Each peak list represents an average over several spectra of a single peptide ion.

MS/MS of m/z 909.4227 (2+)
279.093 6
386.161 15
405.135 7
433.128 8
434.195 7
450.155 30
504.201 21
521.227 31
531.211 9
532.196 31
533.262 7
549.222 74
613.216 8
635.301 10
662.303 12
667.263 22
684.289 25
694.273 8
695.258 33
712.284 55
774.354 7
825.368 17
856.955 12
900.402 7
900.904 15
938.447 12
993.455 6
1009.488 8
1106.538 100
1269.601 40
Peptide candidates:
- YDGNVYPALYEEAWK (prob. 99%)
Mods: none | Monoisotopic mass: 1816.8308 Da | Cleavages seen: 9 of 14 | Order taken from the database: Y1-D2, G3-N4, E12-K15
Identified fragments:
279.093 6 b2
386.161 15 internal DGNV
405.135 7 none
433.128 8 b4-NH3
434.195 7 internal GNVY
450.155 30 b4
504.201 21 none
521.227 31 a5
531.211 9 b5-H2O
532.196 31 b5-NH3
533.262 7 y4
549.222 74 b5
613.216 8 none
635.301 10 y10++
662.303 12 y5
667.263 22 none
684.289 25 a6
694.273 8 b6-H2O
695.258 33 b6-NH3
712.284 55 b6
774.354 7 none
825.368 17 y6
856.955 12 none
900.402 7 precursor-H2O++
900.904 15 precursor-NH3++
938.447 12 y7
993.455 6 b9
1009.488 8 y8
1106.538 100 y9
1269.601 40 y10

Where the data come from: The biological material was derived from Zea mays. Peptides were fragmented with CID.